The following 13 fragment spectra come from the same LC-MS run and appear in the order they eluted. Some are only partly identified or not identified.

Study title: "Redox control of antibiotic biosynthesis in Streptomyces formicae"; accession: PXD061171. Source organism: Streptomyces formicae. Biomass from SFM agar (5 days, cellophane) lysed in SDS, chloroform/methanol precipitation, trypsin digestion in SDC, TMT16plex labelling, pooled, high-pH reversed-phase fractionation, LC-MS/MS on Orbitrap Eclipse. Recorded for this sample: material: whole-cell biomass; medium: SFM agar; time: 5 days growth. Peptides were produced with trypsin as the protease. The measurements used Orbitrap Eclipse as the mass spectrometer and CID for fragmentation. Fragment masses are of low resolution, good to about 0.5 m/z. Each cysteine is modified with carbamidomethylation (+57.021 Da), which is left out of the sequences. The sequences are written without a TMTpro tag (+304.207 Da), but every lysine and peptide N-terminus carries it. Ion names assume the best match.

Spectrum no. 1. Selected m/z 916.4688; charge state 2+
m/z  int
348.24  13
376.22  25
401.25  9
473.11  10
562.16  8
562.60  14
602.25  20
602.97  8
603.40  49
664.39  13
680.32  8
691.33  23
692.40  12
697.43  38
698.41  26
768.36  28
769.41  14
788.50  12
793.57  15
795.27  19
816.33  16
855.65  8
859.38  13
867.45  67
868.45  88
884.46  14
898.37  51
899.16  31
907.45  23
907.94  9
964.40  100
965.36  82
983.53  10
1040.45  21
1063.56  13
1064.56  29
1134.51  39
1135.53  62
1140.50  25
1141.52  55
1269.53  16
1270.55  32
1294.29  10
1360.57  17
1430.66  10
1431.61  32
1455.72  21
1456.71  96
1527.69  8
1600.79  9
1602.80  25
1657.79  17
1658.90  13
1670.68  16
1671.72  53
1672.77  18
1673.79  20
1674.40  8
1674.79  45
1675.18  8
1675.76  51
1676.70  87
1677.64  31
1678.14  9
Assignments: y3+ +PER at 401.25; y8+ at 868.45; y9+ +D at 983.53; y10+ +G at 1040.45; y11+ +T at 1141.52; y12+ +E at 1270.55; y13+ +W at 1456.71; b1+ +A at 376.22; b3+ +WE at 691.33; b6+ +TGD at 964.40; b7+ +V at 1063.56; b8+ +A at 1134.51; b10+ +PQ[Deamidated] at 1360.57; b11+ +A at 1431.61; b13+ +PE at 1657.79; y6-H2O+ at 680.32; a1+ at 348.24; precursor-H2O++ at 907.45; b3+ isotope at 692.40; b13+ isotope at 1658.90
Peptide candidates:
  AWETGDVAPQ[Deamidated]APER, probability 0.80
  AWETGDVAPQAPER with an M+1 precursor, probability 0.10
From protein: Glutamate synthase [NADPH] small chain (KY5_2000c, A0A291Q648)
Residues: 128-141
Neutral mass: 1830.923 Da

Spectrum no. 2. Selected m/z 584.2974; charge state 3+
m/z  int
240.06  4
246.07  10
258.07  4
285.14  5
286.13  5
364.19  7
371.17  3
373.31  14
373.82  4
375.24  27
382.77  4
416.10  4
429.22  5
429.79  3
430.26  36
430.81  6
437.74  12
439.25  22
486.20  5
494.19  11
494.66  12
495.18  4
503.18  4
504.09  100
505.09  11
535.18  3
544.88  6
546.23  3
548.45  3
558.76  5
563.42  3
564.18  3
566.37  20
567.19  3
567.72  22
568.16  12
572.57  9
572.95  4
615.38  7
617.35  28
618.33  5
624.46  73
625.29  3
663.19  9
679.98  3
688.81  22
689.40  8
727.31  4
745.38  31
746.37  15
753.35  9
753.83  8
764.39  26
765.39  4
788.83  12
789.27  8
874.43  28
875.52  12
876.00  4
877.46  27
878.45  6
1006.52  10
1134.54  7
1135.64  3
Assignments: y2+ +AR at 246.07; y3+ +E at 375.24; y5+ +LE at 617.35; y6+ +Q at 745.38; y6++ at 373.31; y7+ +E at 874.43; y7++ at 437.74; y8++ +L at 494.19; y9++ +T at 544.88; b4+ at 663.19; b5+ +T at 764.39; b6+ +L at 877.46; b6++ at 439.25; b7+ +E at 1006.52; b8+ +Q at 1134.54; b8++ at 567.72; b9++ +L at 624.46; b10++ +E at 688.81; b11++ +E at 753.35; b12++ +A at 788.83; y4-H2O+ at 486.20; b6-H2O++ at 430.26; b8-H2O++ at 558.76; b9-H2O++ at 615.38; b10-H2O++ at 679.98; y4+ or b7++ at 504.09; y5+ isotope at 618.33; b5+ isotope at 765.39; y7+ isotope at 875.52; b6+ isotope at 878.45; b8+ isotope at 1135.64
Peptide candidates:
  GAN[Deamidated]DTLEQLEEAR, probability 0.95
Mods: deamidation on N3
Formula: C66[13C]7H120N18[15N]2O29
Theoretical neutral mass: 1749.8706 Da
From protein: Superoxide dismutase (KY5_2762, A0A291Q7L3)
Residues: 39-51
Neutral mass: 1749.870 Da
Order taken from the database: G1-D4

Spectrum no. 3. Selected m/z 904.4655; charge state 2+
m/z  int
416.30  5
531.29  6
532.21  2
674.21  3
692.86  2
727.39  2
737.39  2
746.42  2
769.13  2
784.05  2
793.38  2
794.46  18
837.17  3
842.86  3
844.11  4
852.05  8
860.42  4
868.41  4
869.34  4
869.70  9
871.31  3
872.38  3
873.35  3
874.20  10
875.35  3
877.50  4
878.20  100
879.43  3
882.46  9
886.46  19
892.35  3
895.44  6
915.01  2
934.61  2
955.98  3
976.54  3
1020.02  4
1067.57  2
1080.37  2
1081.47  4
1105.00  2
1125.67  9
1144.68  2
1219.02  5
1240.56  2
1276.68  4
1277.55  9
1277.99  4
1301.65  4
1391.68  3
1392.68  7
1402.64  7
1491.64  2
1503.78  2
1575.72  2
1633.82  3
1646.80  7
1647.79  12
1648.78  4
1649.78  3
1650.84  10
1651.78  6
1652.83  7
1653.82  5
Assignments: y4+ at 416.30; y5+ +D at 531.29; b5+ at 874.20; b9+ at 1276.68; b10+ +D at 1391.68; y5+ isotope at 532.21; b5+ isotope at 875.35
Peptide candidates:
  TTGYFTSVDDVAAR with an M+1 precursor, probability 0.55
Neutral mass: 1806.916 Da (M+1 peak)

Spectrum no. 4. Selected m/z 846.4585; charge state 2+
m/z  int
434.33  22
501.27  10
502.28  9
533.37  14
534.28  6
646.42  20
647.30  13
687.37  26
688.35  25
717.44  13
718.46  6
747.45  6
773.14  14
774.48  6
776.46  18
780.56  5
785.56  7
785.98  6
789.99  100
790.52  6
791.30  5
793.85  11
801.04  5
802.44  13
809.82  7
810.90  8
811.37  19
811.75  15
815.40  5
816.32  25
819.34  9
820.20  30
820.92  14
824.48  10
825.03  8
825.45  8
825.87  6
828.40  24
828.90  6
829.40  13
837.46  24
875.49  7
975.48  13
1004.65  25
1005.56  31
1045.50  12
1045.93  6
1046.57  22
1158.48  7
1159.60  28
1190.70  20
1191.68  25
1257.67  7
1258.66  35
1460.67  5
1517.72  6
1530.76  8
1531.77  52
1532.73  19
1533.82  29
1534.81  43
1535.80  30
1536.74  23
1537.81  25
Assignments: y5+ at 501.27; y6+ +W at 687.37; y7+ +E at 816.32; y10+ +AGT at 1045.50; y11+ +L at 1158.48; y12+ +V at 1257.67; b1+ +E at 434.33; b2+ +V at 533.37; b3+ +L at 646.42; b4+ +A at 717.44; b5+ +G at 774.48; b6+ +T at 875.49; b7+ +E at 1004.65; b8+ +W at 1190.70; b2+ isotope at 534.28; b4+ isotope at 718.46
Peptide candidates:
  EVLAGTEWPGATR with an M+1 precursor, probability 0.99
Mods: only the fixed ones
Formula: C69[13C]7H120N18[15N]2O23
Theoretical neutral mass: 1689.9011 Da
From protein: SIS domain-containing protein (KY5_2263, A0A291Q6C4)
Residues: 11-23
Neutral mass: 1690.902 Da (M+1 peak)
Order taken from the database: P9-R13

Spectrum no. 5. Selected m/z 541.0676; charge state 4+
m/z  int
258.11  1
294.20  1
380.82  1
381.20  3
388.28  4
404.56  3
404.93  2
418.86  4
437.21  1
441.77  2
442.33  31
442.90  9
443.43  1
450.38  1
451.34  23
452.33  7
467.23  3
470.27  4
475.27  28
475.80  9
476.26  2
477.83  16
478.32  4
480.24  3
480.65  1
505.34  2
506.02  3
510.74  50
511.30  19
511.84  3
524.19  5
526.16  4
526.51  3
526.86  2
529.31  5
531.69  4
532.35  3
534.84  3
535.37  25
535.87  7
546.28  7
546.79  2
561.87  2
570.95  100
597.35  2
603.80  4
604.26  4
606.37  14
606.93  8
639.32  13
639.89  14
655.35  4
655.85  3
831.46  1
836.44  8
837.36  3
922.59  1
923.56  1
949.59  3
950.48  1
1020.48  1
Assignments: y1+ +K at 451.34; y3++ +AK at 477.83; y4++ +D at 535.37; y5++ +A at 570.95; y6++ +A at 606.37; b4+ at 836.44; b5+ +L at 949.59; b5++ at 475.27; b6++ +A at 510.74; b7++ +A at 546.28; b8++ +D at 603.80; b9++ +A at 639.32; y7+++ or y2++ at 442.33; y1+ isotope at 452.33; b4+ isotope at 837.36; b5+ isotope at 950.48
Peptide candidates:
  TWDELAADAKK with an M+1 precursor, probability 0.99
Mods: only the fixed ones
Formula: C79[13C]21H161N17[15N]6O28
Theoretical neutral mass: 2159.2408 Da
From protein: Putative secreted solute-binding protein (KY5_6176, A0A291QI87)
Residues: 169-179
Neutral mass: 2160.241 Da (M+1 peak)
Order taken from the database: T1-E4

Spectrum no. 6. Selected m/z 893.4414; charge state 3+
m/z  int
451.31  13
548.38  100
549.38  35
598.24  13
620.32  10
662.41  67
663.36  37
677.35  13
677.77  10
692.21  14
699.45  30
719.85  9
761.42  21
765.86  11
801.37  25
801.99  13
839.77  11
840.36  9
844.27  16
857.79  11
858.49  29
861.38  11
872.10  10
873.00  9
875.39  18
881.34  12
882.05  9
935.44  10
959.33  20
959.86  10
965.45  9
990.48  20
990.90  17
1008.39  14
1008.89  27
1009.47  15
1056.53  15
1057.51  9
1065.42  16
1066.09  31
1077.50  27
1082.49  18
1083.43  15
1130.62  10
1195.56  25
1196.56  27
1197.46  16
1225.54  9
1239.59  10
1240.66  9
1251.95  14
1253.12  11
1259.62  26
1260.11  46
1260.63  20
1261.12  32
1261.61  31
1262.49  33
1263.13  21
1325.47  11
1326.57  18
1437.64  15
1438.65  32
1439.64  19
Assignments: y1+ +K at 451.31; y2+ +P at 548.38; y3+ +N at 662.41; y4+ +V at 761.42; y6+ +GM[Oxidation] at 965.45; y9+ +GGC at 1239.59; y9++ at 620.32; y10++ +L at 677.35; b7+ at 1082.49; b8+ +I at 1195.56; b10+ +EL at 1437.64; b10++ at 719.85; y2+ isotope at 549.38; y3+ isotope at 663.36; b7+ isotope at 1083.43; y9+ isotope at 1240.66
Peptide candidates:
  TCGSEGWIELGGCGM[Oxidation]VNPK with an M+2 precursor, probability 0.99
Mods: oxidation on M15
Formula: C101[13C]14H184N26[15N]4O36S3
Theoretical neutral mass: 2675.3003 Da
From protein: Phenylalanine--tRNA ligase alpha subunit (pheS, A0A291Q3S0)
Residues: 306-324
Neutral mass: 2677.302 Da (M+2 peak)
Order taken from the database: T1-W7, G11-C13, G14-M15

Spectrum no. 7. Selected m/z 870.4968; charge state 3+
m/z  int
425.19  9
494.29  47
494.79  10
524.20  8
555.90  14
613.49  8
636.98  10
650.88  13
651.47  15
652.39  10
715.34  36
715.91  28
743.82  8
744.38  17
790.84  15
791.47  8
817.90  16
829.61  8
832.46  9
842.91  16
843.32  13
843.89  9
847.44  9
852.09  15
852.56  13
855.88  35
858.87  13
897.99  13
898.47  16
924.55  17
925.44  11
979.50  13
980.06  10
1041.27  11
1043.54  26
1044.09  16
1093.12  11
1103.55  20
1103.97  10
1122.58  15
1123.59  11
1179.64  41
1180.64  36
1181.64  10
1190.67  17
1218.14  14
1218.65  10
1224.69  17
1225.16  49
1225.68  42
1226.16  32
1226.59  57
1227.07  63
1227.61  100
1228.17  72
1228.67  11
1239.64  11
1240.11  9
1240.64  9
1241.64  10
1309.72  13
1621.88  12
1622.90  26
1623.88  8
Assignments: y9+ at 924.55; y11+ +PT at 1122.58; y12+ +G at 1179.64; y16+ at 1621.88; y18++ +GD at 897.99; y22++ at 1103.55; b7++ at 494.29; b10++ +ITV at 650.88; b11++ +E at 715.34; b12++ +G at 744.38; b14++ +PT at 842.91; b22++ at 1218.14; y9+ isotope at 925.44; y11+ isotope at 1123.59; y12+ isotope at 1180.64
Peptide candidates:
  VTGRPGDITVEGPTPAVQLAGLR with an M+1 precursor, probability 0.70
Neutral mass: 2608.469 Da (M+1 peak)

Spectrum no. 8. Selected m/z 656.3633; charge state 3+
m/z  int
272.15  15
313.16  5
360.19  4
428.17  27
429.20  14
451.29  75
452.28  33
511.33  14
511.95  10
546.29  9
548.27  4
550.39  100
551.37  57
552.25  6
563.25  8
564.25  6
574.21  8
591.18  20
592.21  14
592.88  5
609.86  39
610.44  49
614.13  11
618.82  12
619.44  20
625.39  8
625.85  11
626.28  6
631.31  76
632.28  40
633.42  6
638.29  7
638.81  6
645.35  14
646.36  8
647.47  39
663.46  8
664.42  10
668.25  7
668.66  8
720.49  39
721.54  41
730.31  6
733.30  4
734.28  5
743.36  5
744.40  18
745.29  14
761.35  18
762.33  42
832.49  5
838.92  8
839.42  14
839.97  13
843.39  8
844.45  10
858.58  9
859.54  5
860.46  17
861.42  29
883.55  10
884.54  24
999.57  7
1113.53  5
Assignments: y2+ +PR at 272.15; y5+ +PFD at 631.31; y6+ +V at 730.31; b3+ +AGI at 546.29; b4+ +V at 645.35; b5+ +V at 744.40; b6+ +N at 858.58; b7++ +Y at 511.33; b9++ +NT at 618.82; b10++ +V at 668.25; b9-H2O++ at 609.86; b13-H2O++ at 838.92; y5+ isotope at 632.28; b4+ isotope at 646.36; b6+ isotope at 859.54
Peptide candidates:
  AGIVVNYNTVPFDPR with an M+1 precursor, probability 0.90
Mods: only the fixed ones
Formula: C84[13C]7H141N21[15N]2O25
Theoretical neutral mass: 1965.0645 Da
From protein: Serine hydroxymethyltransferase (glyA, A0A291QEP3)
Residues: 348-362
Neutral mass: 1966.068 Da (M+1 peak)
Order taken from the database: A1-I3, N8-T9, P11-D13, P14-R15

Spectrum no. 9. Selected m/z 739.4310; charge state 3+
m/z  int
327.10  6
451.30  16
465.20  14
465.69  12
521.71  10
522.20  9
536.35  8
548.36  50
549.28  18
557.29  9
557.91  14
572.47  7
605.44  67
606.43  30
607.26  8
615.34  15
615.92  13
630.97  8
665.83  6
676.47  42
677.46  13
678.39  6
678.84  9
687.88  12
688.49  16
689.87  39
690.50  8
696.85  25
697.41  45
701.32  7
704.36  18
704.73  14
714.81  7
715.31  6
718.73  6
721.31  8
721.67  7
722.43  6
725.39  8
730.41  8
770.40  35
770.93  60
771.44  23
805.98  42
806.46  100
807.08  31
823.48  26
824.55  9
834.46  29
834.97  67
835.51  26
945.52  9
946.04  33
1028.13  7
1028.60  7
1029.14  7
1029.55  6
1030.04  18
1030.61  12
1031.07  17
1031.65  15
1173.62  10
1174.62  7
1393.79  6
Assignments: y1+ +K at 451.30; y2+ +P at 548.36; y3+ +G at 605.44; y4+ +A at 676.47; y5+ +F at 823.48; b7++ at 536.35; b9++ +AS at 615.34; b10++ +Y at 696.85; b11++ +F at 770.93; b12++ +A at 805.98; b13++ +G at 834.46; y11-H2O++ at 725.39; b4-H2O+ at 730.41; b10-H2O++ at 687.88; y2+ isotope at 549.28; y3+ isotope at 606.43; y4+ isotope at 677.46; y5+ isotope at 824.55
Peptide candidates:
  RETGLPLASYFAGPK with an M+1 precursor, probability 0.99
Mods: only the fixed ones
Formula: C90[13C]14H165N21[15N]4O27
Theoretical neutral mass: 2214.2658 Da
From protein: Glycerol kinase (glpK, A0A291Q433)
Residues: 131-145
Neutral mass: 2215.271 Da (M+1 peak)
Order taken from the database: R1-L7, A8-S9

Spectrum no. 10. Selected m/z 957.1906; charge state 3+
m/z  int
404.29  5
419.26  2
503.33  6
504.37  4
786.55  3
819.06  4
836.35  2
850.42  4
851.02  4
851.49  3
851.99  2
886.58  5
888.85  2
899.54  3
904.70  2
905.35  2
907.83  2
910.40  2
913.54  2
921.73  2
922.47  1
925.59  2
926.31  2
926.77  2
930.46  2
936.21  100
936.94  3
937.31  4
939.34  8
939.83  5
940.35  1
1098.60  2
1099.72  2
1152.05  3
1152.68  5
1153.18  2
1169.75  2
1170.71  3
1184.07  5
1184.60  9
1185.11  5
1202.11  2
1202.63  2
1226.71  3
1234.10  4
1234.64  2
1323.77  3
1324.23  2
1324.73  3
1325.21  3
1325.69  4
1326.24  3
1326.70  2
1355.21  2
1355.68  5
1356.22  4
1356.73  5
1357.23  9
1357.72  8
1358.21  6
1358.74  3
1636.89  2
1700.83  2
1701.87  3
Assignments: y12++ at 850.42; b1+ +V at 404.29; b2+ +V at 503.33; b5+ +PSV at 786.55; b6+ +L at 899.54; b9+ +AQA at 1169.75; y9-NH3+ at 1325.69; b9-NH3+ at 1152.68
Peptide candidates:
  VVPSVLAQAPIM[Oxidation]CGGCGKPFR with an M+1 precursor, probability 0.90
Mods: oxidation on M12
Formula: C114[13C]14H212N30[15N]4O33S3
Theoretical neutral mass: 2867.5469 Da
From protein: Uncharacterized protein (KY5_5774, A0A291QGQ5)
Residues: 168-188
Neutral mass: 2868.550 Da (M+1 peak)
Order taken from the database: P3-V5, A7-A9, P10-R21

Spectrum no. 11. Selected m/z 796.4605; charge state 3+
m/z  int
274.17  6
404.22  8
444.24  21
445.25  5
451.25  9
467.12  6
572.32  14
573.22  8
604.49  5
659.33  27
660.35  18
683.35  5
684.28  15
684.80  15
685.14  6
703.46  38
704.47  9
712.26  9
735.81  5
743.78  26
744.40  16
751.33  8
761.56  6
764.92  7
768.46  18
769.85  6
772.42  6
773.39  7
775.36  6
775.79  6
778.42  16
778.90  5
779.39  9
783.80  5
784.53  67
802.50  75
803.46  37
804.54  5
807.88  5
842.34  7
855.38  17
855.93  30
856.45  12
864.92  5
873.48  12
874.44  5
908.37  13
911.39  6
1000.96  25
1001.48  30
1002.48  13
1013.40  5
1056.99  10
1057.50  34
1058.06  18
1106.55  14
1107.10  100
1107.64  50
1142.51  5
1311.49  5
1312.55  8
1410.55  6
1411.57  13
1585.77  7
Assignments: y2+ +VR at 274.17; y4+ +GL at 444.24; y5+ +Q at 572.32; y6+ +S at 659.33; y7+ +L at 772.42; y8+ +T at 873.48; y9+ +Q at 1001.48; y15++ at 744.40; y17++ +VP at 842.34; b1+ +V at 404.22; b3+ +SL at 604.49; b4+ +V at 703.46; b5+ +V at 802.50; b14++ at 807.88; b15++ +L at 864.92; b16++ +S at 908.37; b18++ +QG at 1000.96; b19++ +L at 1057.50; b20++ +V at 1107.10; b5-H2O+ at 784.53; b12-H2O++ at 684.28; b15-H2O++ at 855.93; y4+ isotope at 445.25; b4+ isotope at 704.47; b5+ isotope at 803.46; y8+ isotope at 874.44; y9+ isotope at 1002.48
Peptide candidates:
  VSLVVPGGDGTVQTLSQGLVR with an M+1 precursor, probability 0.99
Mods: only the fixed ones
Formula: C98[13C]7H181N27[15N]2O33
Theoretical neutral mass: 2385.3552 Da
From protein: VWFA domain-containing protein (KY5_2810, A0A291Q8F1)
Residues: 322-342
Neutral mass: 2386.360 Da (M+1 peak)
Order taken from the database: S2-L3, G7-V12

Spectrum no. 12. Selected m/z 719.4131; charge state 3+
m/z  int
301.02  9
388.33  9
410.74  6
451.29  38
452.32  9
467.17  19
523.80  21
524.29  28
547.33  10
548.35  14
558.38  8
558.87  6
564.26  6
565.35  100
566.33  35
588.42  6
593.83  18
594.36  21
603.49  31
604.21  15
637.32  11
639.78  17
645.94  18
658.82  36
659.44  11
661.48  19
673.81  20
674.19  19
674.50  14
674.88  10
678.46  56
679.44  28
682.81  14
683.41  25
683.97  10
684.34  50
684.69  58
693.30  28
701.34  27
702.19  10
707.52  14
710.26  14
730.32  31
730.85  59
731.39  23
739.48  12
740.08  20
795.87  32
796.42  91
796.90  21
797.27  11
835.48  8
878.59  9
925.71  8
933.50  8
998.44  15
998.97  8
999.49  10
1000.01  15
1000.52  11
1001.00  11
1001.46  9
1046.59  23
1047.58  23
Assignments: y1+ +K at 451.29; y2+ +N at 565.35; y3+ +L at 678.46; y5+ +SL at 878.59; b5++ at 410.74; b6+ +L at 933.50; b7+ +L at 1046.59; b7++ at 523.80; b10++ +CAS at 682.81; b11++ +L at 739.48; b12++ +L at 796.42; y2-NH3+ at 548.35; b11-H2O++ at 730.32; y1+ isotope at 452.32; y2+ isotope at 566.33; y3+ isotope at 679.44
Peptide candidates:
  NACVALLCASLLNK with an M+1 precursor, probability 0.90
Mods: only the fixed ones
Formula: C81[13C]14H165N21[15N]4O26S2
Theoretical neutral mass: 2154.2150 Da
From protein: UDP-N-acetylglucosamine 1-carboxyvinyltransferase (KY5_6128c, A0A291QI05)
Residues: 94-107
Neutral mass: 2155.217 Da (M+1 peak)
Order taken from the database: N1-A5, C8-A9

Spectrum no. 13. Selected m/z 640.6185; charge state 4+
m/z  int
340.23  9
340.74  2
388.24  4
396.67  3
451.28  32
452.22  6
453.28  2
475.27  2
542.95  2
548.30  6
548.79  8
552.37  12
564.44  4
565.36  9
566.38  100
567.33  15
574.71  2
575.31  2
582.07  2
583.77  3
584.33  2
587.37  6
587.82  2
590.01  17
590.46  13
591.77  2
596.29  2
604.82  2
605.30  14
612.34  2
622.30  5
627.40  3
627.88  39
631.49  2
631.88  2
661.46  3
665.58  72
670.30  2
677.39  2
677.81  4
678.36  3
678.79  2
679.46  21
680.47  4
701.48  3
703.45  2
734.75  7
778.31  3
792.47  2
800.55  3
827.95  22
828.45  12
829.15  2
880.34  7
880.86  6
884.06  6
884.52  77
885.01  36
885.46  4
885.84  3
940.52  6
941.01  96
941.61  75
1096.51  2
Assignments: y1+ +K at 451.28; y2+ +D at 566.38; y3+ +I at 679.46; y3++ at 340.23; y4+ +L at 792.47; b13++ at 827.95; b14++ +L at 884.52; b15++ +L at 941.01; y3-H2O+ at 661.46; a4+ at 605.30; y1+ isotope at 452.22; y2+ isotope at 567.33; y3+ isotope at 680.47
Peptide candidates:
  SIAGELLEN[Deamidated]GHEVLLIDK, probability 0.70
Neutral mass: 2558.445 Da